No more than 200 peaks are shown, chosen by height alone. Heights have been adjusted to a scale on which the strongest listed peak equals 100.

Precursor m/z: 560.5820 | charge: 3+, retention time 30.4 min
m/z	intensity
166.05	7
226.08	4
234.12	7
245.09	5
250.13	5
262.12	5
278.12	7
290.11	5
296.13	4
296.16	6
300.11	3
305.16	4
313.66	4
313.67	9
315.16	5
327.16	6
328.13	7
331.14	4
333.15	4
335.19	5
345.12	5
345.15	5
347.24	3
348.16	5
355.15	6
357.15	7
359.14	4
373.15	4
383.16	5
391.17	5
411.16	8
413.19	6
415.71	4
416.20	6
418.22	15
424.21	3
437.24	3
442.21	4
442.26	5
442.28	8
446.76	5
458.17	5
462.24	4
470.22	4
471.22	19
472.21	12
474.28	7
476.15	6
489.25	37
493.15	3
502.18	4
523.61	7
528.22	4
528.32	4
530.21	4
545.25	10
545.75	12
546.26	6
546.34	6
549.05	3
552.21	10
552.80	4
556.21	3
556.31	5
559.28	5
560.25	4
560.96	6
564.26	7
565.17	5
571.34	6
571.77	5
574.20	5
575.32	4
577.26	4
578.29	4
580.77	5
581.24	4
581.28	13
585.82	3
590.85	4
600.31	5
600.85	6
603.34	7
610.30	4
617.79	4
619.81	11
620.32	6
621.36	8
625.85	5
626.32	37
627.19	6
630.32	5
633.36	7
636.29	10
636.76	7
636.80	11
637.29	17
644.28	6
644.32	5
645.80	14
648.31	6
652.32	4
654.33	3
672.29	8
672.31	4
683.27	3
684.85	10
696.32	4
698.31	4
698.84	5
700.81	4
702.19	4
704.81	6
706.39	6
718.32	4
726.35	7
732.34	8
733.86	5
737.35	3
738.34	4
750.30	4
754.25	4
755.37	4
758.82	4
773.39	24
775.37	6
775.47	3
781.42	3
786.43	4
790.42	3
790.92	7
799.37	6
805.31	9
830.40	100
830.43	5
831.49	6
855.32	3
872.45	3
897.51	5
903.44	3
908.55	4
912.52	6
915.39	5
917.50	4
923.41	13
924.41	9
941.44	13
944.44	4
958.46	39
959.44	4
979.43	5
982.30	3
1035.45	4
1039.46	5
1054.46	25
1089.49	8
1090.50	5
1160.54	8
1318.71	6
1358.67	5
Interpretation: ENFEAMQGFHAGWR, probability 0.99
Mods: none | Molecular formula: C75H102N22O21S | Calculated mass: 1678.7311 Da | Precursor mass error: -4.1 ppm | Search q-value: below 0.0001 | Species: Escherichia coli | Neutral mass: 1678.724 Da | Order not fixed by the main ion series: E1-E4, G12-R14
Peak annotations:
ion	m/z
y3 +GWR	418.22
y4 +A	489.25
y5 +H	626.32
y5^2+	313.66
y6 +F	773.39
y7 +G	830.40
y7^2+	415.71
y8 +Q	958.46
y9 +M	1089.49
y9^2+	545.25
y10 +A	1160.54
y10^2+	580.77
y8-NH3	941.44
y8-NH3^2+	471.22
y11-H2O^2+	636.29
b2-H2O	226.08
b3-H2O	373.15
internal AMQ	331.14
internal QGF	333.15
internal FEA	348.16
internal GFHA	413.19
internal QGFH	470.22
y9^2+ 13C	545.75
y9^2+ 13C2	546.26
y11-H2O^2+ 13C	636.80
y9 13C	1090.50

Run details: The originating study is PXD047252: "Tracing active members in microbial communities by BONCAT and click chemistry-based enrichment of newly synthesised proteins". The study covers Saccharomyces cerevisiae and Escherichia coli str. K-12 substr. W3110. Sample conditions: extract: newly synthesised protein eluate (amino acid-blocked streptavidin beads). Proteins were proteolysed with trypsin. Mass spectrometer: Bruker Daltonics timsTOF series.